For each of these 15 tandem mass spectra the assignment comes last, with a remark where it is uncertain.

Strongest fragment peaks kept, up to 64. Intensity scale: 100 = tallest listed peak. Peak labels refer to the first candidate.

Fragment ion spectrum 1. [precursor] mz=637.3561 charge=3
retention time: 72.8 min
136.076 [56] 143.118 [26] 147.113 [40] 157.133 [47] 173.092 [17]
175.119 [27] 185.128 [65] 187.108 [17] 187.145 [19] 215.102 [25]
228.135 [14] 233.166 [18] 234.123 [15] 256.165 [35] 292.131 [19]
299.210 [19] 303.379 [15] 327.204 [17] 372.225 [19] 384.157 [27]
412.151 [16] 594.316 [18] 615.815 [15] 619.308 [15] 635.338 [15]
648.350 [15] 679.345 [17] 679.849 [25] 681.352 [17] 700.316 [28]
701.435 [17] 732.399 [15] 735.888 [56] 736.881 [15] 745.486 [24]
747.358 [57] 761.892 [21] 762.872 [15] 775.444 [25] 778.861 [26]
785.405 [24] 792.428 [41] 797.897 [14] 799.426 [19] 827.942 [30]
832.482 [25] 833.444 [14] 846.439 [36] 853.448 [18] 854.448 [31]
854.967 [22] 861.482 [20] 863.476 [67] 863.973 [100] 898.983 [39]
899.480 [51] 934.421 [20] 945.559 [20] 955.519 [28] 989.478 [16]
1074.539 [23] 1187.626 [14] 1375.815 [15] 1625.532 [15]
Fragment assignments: y(17)(2+) M+1 863.973, y(17)(2+) 863.476, b(2) 185.128, y(14)(2+) 735.888, y(18)(2+) M+1 899.480, a(2) 157.133, y(15)(2+) 792.428, y(1) 147.113, y(18)(2+) 898.983, b(3) 256.165, y(17)-18(2+) 854.448, y(16)(2+) 827.942, y(13)(2+) M+1 679.849, y(17)-17(2+) 854.967, a(4) 299.210, y(4) 372.225, b(4) 327.204, y(13)(2+) 679.345, int(LGG) 228.135
Sequence: LAAAILGGVDQIHIKPGAK with a calcium ion in place of two protons (+37.947 Da); the site is not settled, 0.40

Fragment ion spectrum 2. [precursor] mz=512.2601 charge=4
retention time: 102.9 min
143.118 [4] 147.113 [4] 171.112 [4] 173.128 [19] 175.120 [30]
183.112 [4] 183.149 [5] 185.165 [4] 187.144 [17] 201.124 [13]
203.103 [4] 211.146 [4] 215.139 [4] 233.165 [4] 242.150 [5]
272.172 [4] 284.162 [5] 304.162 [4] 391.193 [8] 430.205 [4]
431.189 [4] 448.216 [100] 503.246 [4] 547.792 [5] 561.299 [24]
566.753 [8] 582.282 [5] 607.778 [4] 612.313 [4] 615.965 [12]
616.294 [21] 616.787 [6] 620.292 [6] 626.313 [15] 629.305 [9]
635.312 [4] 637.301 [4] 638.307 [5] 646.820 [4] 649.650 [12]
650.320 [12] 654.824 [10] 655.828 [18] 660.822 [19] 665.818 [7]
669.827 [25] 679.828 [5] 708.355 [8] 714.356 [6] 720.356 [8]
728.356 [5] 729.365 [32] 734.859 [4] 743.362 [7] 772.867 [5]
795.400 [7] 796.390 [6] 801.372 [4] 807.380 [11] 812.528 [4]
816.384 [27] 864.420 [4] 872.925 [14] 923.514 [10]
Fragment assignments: y(4) 448.216, y(1) 175.120, y(15)(2+) 816.384, y(5) 561.299, y(11)(2+) 616.294, a(2) 173.128, int(TL-28) 187.144, y(16)(2+) 872.925, b(2) 201.124, y(15)-18(2+) 807.380, y(10)(2+) 566.753, y(3) 391.193, y(6) 708.355, y(12)(2+) 665.818, y(7) 795.400, b(3)-18 284.162, y(14)(2+) 772.867, y(16)-17(2+) 864.420, int(TT) 203.103, int(TL) 215.139, y(4)-18 430.205, int(GL-28) 143.118, y(4)-17 431.189, int(GL) 171.112, y(11)-17(2+) 607.778, b(2)-18 183.112, y(2) 304.162
Sequence: VTTLSDVVVGLESFIGSER and a potassium ion in place of a proton (+37.956 Da), position not fixed by the fragments, 0.90
Source protein: Elongator complex protein 4 (ELP4, Q96EB1) | Protein positions: 317-335

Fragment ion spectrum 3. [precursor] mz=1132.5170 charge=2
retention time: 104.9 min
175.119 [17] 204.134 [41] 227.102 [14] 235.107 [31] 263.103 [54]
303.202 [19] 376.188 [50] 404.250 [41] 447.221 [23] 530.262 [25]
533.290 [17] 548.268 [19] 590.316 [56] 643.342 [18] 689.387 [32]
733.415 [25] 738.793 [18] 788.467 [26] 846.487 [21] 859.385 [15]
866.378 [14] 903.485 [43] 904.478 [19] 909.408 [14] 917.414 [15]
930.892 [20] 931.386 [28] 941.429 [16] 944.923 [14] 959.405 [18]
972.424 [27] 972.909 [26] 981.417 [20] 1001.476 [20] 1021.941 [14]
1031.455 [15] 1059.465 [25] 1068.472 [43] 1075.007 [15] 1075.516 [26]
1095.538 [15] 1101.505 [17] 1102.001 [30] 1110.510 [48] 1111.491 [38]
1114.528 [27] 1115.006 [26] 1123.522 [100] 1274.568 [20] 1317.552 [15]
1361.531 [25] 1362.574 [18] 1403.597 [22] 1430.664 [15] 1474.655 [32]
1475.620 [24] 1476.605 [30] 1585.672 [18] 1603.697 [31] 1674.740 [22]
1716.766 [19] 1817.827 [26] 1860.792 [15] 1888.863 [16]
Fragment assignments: p-18(2+) 1123.522, y(6) 590.316, b(2) 263.103, b(3) 376.188, y(9) 903.485, y(4) 404.250, y(2) 204.134, y(14) 1474.655, y(7) 689.387, y(15) 1603.697, a(2) 235.107, b(13) 1476.605, y(17) 1817.827, y(20)(2+) M+1 1075.516, b(12) 1361.531, b(5)-18 530.262, b(4) 447.221, b(15) 1674.740, y(13) 1403.597, y(19)(2+) 1001.476, b(5) 548.268, y(3) 303.202, y(16) 1716.766, b(6)-18 643.342, y(15)-18 1585.672, y(5) 533.290, y(18) 1888.863, b(17) 1860.792, y(20)(2+) 1075.007, y(18)(2+) 944.923, y(17)(2+) 909.408
Sequence: DFIATLEAEAFDDVVGETVGK and a calcium ion in place of two protons (+37.947 Da), position not fixed by the fragments, 0.90
Source protein: Microtubule-associated protein 4 (MAP4, P27816) | Protein positions: 24-44

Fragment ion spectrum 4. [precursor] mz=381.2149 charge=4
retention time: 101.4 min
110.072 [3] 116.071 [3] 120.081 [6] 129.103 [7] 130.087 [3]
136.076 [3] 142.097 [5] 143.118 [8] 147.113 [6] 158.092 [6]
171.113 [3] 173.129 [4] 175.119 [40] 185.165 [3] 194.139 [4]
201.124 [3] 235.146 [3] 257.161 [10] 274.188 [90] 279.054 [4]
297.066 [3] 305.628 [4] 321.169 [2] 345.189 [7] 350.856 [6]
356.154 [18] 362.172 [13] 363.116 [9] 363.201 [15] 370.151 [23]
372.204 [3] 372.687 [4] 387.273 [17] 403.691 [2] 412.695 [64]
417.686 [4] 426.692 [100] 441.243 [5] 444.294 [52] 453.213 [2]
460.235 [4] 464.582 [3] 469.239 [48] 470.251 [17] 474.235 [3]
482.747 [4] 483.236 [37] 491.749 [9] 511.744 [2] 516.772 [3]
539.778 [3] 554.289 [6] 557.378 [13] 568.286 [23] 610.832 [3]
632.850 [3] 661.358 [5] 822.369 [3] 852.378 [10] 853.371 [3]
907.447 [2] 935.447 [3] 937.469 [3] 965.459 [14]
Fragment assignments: y(2) 274.188, y(4) 444.294, y(1) 175.119, y(3) 387.273, b(9) 965.459, y(5) 557.378, y(2)-17 257.161, b(8) 852.378, y(1)-17 158.092, y(12)(2+) 661.358, y(3)(2+) 194.139, a(2) 173.129, y(11)(2+) 632.850, a(9) 937.469, b(2) 201.124
Sequence: ISGSILNELIGLVR + a calcium ion in place of two protons (+37.947 Da) (site open), 0.90
Source protein: Cullin-associated NEDD8-dissociated protein 1 (CAND1, Q86VP6) | Protein positions: 730-743

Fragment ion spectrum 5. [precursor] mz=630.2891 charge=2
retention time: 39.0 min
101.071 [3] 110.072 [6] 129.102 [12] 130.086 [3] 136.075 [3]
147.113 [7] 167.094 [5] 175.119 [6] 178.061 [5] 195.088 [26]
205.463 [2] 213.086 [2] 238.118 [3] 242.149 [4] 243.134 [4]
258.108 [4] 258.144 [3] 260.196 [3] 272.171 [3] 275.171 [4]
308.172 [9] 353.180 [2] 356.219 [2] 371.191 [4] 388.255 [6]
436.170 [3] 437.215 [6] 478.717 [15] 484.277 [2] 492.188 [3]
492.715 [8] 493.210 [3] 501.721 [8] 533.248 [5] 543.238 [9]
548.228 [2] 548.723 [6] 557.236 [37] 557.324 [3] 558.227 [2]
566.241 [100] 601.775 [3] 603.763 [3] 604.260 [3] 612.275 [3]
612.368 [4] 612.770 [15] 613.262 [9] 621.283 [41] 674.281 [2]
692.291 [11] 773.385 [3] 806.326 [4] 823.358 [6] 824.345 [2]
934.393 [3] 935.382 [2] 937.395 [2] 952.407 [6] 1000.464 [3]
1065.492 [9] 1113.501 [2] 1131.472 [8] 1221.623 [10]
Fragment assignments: -
Sequence: unidentified

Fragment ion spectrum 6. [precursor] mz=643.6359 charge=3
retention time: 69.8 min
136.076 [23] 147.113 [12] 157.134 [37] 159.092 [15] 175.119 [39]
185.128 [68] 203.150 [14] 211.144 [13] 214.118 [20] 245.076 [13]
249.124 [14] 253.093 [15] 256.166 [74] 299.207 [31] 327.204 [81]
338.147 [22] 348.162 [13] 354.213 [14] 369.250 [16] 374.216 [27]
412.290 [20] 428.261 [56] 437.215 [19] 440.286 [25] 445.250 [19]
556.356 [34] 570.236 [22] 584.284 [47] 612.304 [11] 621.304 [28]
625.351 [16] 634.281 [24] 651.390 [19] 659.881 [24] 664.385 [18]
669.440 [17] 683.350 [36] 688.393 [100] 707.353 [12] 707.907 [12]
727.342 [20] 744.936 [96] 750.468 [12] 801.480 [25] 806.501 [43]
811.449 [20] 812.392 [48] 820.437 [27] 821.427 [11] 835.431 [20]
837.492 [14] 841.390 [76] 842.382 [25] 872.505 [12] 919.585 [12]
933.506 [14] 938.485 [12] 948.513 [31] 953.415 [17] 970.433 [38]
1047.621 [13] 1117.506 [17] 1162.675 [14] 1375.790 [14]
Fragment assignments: y(9) 841.390, b(7) 812.392, b(5) 584.284, y(1) 175.119, y(10) 970.433, b(6) 683.350, y(4) 374.216, b(16)(2+) 842.382, y(8) 727.342, b(4) 437.215, y(5) 445.250, y(11) 1117.506, y(10)-17 953.415, b(2) 253.093, b(3)-18 348.162
Sequence: HDIAFVEFEND(-18.01)GQAGAAR, 0.85
Bond coverage: 12 of 17 | Source protein: U2 small nuclear ribonucleoprotein B'' (SNRPB2, P08579) | Protein positions: 187-204

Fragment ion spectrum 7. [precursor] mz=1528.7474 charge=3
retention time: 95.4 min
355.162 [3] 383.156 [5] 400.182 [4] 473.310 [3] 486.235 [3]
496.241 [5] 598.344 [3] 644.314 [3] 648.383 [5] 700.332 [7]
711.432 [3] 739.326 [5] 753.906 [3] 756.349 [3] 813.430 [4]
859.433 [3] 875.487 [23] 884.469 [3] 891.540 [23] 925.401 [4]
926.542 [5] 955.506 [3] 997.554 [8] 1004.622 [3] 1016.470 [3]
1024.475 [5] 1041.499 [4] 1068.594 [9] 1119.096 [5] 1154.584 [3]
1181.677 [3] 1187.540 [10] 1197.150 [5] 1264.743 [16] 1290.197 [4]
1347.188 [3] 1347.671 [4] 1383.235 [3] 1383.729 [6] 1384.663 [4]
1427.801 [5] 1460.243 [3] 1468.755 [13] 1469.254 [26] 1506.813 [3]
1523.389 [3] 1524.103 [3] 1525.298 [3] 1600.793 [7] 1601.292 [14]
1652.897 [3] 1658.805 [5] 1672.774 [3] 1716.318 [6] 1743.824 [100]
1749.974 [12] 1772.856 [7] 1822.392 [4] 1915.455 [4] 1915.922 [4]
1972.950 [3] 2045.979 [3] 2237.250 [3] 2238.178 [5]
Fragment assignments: y(24)(2+) M+1 1469.254, y(15)(2+) 875.487, y(8) 891.540, y(11) 1264.743, y(26)(2+) M+1 1601.292, y(24)(2+) 1468.755, y(15) 1749.974, y(26)(2+) 1600.793, y(22)(2+) M+1 1383.729, y(20)(2+) 1197.150, b(5)-17 496.241, b(4)-17 383.156, int(PAHITK) 648.383, b(9)-17 1024.475, y(19)(2+) 1119.096, y(12) 1427.801, b(7)-17 739.326, b(8)-17 925.401, b(9) 1041.499, b(4) 400.182, y(21)(2+) 1290.197, b(12) 1384.663, y(22)(2+) 1383.235, y(4) 473.310, int(PPQY) 486.235, b(10) 1154.584, y(9) 1004.622, b(7) 756.349, y(25)(2+) 1525.298, y(14) 1652.897, y(24)-17(2+) 1460.243
Sequence: QDGVLQDWVIDDC(+47.98)IGNWWRPNFEPPQYPYIPAHITKPK, 0.40

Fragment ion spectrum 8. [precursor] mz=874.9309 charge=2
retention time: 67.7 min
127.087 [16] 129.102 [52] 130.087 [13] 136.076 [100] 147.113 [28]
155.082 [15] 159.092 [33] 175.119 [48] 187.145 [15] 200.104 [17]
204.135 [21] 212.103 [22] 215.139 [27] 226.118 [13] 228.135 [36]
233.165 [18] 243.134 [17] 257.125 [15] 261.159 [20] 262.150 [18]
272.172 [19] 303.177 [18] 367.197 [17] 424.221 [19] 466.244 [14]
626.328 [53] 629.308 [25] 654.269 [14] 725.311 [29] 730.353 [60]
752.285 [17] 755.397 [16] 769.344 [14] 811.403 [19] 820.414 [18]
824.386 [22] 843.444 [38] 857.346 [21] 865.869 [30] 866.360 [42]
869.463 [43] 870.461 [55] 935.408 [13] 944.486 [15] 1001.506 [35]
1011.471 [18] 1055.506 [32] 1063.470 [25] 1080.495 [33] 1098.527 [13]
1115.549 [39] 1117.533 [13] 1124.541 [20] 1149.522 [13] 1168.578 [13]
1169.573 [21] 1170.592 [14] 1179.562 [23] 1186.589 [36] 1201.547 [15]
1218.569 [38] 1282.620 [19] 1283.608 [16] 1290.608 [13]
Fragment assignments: immonium Y 136.076, y(1)-18 129.102, y(9) 1080.495, y(6) 725.311, y(1) 147.113, a(2) 215.139, y(9)-17 1063.470, y(10) 1179.562, y(7) 824.386, y(2) 204.135, b(4)-18 424.221, b(2) 243.134, y(3) 367.197, y(5) 654.269, y(11)-17 1290.608, y(1)-17 130.087, y(8)-17 935.408
Sequence: ELAQQVQQVADD(+57.02)YGK, 0.35 / ELAQQVQQVAD(+57.02)DYGK, 0.35
The fragments leave the site open.

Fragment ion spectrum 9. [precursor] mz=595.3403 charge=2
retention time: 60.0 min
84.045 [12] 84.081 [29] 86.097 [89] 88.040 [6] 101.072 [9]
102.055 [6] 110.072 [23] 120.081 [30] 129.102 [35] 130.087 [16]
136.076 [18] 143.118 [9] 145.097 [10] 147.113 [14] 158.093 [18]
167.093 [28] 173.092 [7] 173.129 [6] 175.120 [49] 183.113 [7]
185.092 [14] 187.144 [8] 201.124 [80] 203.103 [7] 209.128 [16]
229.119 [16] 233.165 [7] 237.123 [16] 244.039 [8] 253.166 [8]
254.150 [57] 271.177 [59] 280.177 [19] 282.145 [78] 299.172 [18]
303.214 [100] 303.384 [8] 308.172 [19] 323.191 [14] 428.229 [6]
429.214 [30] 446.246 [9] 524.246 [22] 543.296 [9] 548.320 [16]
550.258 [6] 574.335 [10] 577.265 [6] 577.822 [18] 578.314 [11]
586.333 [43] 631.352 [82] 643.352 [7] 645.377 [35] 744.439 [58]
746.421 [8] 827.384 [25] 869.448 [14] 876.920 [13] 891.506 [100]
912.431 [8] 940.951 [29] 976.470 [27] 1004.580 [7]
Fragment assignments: y(2) 303.214, y(8) 891.506, immonium L/I 86.097, y(6) 631.352, b(2)-17 282.145, a(2) 271.177, y(7) 744.439, y(1) 175.120, p-18(2+) 586.333, b(3)-17 429.214, immonium F 120.081, immonium K-17 84.081, b(2) 299.172, a(1) 158.093, b(8)-18 869.448, immonium Q-17 84.045, y(5) 574.335, immonium Q 101.072, b(3) 446.246, y(9) 1004.580, immonium D 88.040, b(3)-18 428.229
Sequence: (+57.02)-QIFLGGVDKR, 0.40

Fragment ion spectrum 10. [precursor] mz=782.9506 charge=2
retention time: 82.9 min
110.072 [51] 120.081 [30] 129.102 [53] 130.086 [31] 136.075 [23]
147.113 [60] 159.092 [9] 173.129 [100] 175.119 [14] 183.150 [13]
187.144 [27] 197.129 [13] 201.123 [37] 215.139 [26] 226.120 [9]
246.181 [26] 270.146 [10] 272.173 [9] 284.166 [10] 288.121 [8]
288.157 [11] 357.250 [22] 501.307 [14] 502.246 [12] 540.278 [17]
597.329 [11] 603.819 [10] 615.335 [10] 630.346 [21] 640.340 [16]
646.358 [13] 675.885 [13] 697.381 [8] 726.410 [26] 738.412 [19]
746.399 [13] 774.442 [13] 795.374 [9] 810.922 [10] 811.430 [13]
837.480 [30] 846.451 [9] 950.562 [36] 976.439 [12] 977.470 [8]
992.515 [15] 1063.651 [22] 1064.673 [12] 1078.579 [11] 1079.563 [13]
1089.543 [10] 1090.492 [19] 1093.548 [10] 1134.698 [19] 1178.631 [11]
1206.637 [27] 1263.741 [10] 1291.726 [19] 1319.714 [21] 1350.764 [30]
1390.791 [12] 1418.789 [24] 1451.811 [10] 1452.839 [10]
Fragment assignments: -
Sequence: none found

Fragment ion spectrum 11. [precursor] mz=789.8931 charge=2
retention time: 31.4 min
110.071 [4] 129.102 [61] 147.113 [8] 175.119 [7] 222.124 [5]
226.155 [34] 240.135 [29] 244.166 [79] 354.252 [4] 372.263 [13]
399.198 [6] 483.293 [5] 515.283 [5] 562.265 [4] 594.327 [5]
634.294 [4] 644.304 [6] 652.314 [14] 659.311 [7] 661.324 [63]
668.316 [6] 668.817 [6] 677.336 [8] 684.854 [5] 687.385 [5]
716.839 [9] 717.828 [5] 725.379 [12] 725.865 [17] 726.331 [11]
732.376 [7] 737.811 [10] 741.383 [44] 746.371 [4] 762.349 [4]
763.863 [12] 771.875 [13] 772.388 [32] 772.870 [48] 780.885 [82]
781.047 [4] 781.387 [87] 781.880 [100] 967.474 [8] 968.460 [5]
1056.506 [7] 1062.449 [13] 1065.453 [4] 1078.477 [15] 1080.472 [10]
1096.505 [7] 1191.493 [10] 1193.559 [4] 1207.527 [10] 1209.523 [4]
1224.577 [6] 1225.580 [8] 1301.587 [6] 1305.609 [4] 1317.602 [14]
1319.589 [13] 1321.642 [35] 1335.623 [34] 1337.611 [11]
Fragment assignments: p-17(2+) 781.387, p-18(2+) 780.885, y(2) 244.166, y(10)(2+) 661.324, y(1)-18 129.102, b(6) 741.383, y(10) 1321.642, b(10) 1335.623, y(2)-18 226.155, b(2)-18 240.135, b(8) 1078.477, b(10)-18 1317.602, y(10)-18(2+) 652.314, y(3) 372.263, y(11)(2+) 725.379, b(9) 1207.527, b(11)(2+) 716.839, y(1) 147.113, y(9) M+1 1225.580, b(10)-18(2+) 659.311, y(8) 1096.505, b(10)(2+) M+1 668.817, b(10)(2+) 668.316, y(9) 1224.577, b(5)-18 594.327, b(4) 483.293, y(5) 687.385, y(3)-18 354.252
Sequence: EKPKEEEWEKPK, carrying a sodium ion in place of a proton (+21.982 Da) at an undetermined site, 0.90
Source protein: Serrate RNA effector molecule homolog (SRRT, Q9BXP5) | Protein positions: 394-405

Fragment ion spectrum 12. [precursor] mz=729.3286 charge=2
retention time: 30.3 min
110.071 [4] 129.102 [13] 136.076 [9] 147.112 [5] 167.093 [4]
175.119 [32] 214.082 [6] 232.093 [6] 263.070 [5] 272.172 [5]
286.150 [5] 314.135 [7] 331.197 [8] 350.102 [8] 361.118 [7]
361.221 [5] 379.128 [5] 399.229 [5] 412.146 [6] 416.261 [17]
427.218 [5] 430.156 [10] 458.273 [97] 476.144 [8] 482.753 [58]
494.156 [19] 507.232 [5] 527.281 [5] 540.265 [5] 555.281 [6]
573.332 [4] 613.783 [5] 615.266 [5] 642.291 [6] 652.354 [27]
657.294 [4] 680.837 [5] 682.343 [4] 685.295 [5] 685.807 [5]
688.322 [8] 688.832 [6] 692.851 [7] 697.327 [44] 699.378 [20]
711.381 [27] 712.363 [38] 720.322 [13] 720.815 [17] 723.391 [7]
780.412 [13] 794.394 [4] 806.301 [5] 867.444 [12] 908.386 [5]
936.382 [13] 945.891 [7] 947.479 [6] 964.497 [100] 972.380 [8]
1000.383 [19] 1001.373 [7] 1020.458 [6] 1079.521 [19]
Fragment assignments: y(9) 964.497, y(4) 458.273, y(9)(2+) 482.753, p-64(2+) 697.327, y(1) 175.119, y(5) 652.354, y(10) 1079.521, b(5) 494.156, b(10) 1000.383, p-17(2+) 720.815, b(10)-64 936.382, p-18(2+) 720.322, y(7) 780.412, y(8) 867.444, b(5)-64 430.156, b(5)-18 476.144, a(10) 972.380, int(SM(+15.99)D) 350.102, b(4)-18 361.118, y(6) 723.391, y(9)-17 947.479, b(3)-18 214.082, b(3) 232.093, int(M(+15.99)D) 263.070, b(4) 379.128, y(11)(2+) 613.783, y(10)(2+) 540.265, y(3) 361.221, int(PSGAH(+57.02)) 507.232, b(9) 806.301, y(13)(2+) 685.807, y(12)(2+) 657.294, immonium H 110.071
Sequence: SGSM(+15.99)DPSGAH(+57.02)PSVR, 0.90
Bond coverage: 12 of 13 | Source protein: KH domain-containing, RNA-binding, signal transduction-associated protein 1 (KHDRBS1, Q07666) | Protein positions: 18-31

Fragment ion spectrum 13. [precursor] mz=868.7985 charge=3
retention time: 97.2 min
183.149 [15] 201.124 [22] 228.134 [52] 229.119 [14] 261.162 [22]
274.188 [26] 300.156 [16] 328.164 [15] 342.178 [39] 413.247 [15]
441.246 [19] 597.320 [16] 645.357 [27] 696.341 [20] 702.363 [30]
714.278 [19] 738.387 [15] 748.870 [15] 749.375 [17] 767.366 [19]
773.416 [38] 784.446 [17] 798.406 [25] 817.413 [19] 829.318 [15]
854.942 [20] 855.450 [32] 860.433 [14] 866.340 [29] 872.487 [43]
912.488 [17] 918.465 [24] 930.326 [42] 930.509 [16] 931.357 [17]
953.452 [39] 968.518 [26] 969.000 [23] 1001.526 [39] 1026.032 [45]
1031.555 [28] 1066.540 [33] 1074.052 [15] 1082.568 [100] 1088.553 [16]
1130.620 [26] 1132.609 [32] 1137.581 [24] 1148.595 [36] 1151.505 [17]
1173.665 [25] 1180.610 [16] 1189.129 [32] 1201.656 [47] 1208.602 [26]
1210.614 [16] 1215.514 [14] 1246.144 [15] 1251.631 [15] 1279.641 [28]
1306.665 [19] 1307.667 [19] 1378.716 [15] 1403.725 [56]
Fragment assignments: y(19)(2+) 1082.568, y(12) 1403.725, b(2) 228.134, b(11) 1201.656, y(18)(2+) 1026.032, y(7) 872.487, y(8) 1001.526, b(3) 342.178, y(6) 773.416, y(9) 1148.595, y(21)(2+) 1189.129, y(12)(2+) 702.363, b(9) 1031.555, y(5) 645.357, b(10) 1130.620, y(2) 274.188, a(11) 1173.665, b(8) 918.465, int(EV-28) 201.124, b(4) 441.246, y(11) M+1 1307.667, y(11) 1306.665, y(21)-17(2+) 1180.610, y(19)-17(2+) 1074.052, int(NNV) 328.164, y(22)(2+) 1246.144, int(EV) 229.119
Sequence: INNVIDNLIVAPGTFEVQIEEVR and a sodium ion in place of a proton (+21.982 Da), position not fixed by the fragments, 0.90
Source protein: Interleukin enhancer-binding factor 2 (ILF2, Q12905) | Protein positions: 81-103

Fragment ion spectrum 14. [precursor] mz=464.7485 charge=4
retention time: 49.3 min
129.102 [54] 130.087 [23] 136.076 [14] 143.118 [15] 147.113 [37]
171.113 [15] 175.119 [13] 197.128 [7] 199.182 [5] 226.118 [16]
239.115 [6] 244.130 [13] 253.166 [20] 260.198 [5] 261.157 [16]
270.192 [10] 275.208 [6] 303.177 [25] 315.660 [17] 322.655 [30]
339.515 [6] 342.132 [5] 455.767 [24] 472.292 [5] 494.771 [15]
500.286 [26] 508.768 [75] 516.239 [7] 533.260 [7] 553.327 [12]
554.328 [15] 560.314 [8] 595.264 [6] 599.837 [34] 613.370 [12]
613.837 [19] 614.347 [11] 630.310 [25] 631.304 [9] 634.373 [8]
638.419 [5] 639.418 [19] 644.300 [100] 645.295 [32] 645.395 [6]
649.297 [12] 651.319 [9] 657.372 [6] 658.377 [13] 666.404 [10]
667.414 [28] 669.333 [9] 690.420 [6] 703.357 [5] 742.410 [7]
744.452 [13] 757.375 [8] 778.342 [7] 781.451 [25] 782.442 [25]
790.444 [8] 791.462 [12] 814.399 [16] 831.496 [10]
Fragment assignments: b(9)(2+) 508.768, y(1)-18 129.102, y(1) 147.113, y(5) 630.310, y(1)-17 130.087, b(2)-17 253.166, b(11)(2+) 613.837, y(5)(2+) 315.660, b(2) 270.192, y(4) 533.260, b(9)(3+) 339.515
Sequence: LRE(+14.02)FEGRGGPLPQEEK, 0.25 / LREFEGR(+14.02)GGPLPQEEK, 0.10 / LREFE(+14.02)GRGGPLPQEEK, 0.05
The fragments leave the site open.

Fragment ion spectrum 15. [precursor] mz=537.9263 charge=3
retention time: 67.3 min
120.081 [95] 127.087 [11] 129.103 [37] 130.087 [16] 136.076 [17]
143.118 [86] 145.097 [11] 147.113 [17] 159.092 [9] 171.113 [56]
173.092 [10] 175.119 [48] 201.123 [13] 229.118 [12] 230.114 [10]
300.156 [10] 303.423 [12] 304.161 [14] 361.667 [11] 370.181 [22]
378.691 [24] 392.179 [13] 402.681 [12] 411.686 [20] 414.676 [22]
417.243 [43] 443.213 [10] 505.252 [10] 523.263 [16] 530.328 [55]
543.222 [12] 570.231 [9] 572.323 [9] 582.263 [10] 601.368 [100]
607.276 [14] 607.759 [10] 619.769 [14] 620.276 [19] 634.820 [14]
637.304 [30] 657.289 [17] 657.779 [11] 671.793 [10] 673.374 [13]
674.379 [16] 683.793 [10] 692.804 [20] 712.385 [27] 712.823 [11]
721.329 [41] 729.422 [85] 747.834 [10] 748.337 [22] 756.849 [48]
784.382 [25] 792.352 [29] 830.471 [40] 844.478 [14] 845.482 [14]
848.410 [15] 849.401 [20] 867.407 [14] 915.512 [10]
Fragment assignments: a(2) 143.118, b(2) 171.113, y(13)(2+) 756.849, y(12)(2+) 721.329, y(1)-18 129.103, y(13)-17(2+) 748.337, y(7)(2+) 411.686, y(5)-18 620.276, immonium Y 136.076, y(1) 147.113, y(1)-17 130.087, y(10)(2+) 607.276, int(VEY) 392.179, y(7)-18(2+) 402.681, y(12)-17(2+) 712.823, y(11)(2+) 671.793, int(AVE) 300.156
Sequence: VAVEYLDPSPEVQK + a calcium ion in place of two protons (+37.947 Da) (site open), 0.40

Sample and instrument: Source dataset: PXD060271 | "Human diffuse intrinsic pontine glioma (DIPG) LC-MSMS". The biological material was derived from Homo sapiens. Sample conditions: material: cells; extract: anti-Flag immunoprecipitation. Proteins were cut into peptides with trypsin. Precursors were fragmented using HCD; instrument: Q Exactive HF.